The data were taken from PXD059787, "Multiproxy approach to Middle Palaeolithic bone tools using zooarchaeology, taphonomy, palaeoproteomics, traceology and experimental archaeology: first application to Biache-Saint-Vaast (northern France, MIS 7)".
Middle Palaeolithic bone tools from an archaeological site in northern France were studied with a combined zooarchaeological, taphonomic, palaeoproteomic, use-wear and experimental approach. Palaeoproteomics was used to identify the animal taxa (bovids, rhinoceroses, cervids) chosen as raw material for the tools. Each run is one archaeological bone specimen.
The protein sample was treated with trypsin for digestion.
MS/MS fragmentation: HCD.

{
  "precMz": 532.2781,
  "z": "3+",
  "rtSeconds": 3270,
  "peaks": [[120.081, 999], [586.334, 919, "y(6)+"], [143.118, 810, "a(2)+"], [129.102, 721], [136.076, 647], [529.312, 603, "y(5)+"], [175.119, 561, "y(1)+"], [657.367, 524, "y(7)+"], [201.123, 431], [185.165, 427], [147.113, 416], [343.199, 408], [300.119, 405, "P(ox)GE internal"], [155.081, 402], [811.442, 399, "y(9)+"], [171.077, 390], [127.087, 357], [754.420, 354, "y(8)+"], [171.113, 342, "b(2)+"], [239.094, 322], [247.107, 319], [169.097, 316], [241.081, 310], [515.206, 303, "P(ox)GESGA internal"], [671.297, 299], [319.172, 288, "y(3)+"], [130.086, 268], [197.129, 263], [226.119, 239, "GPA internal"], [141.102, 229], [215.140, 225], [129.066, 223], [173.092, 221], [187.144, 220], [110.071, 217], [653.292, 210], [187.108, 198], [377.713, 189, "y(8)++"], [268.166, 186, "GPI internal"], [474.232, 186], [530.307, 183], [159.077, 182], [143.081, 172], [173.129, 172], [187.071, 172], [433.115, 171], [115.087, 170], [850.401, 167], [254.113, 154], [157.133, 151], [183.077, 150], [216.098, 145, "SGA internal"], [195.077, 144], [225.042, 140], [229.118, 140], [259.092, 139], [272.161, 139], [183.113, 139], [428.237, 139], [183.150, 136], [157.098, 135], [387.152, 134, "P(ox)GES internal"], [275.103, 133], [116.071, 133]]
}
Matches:
* GLP(ox)GESGAVGPAGPIGSR | very low, 30%
* anything else | medium, 70%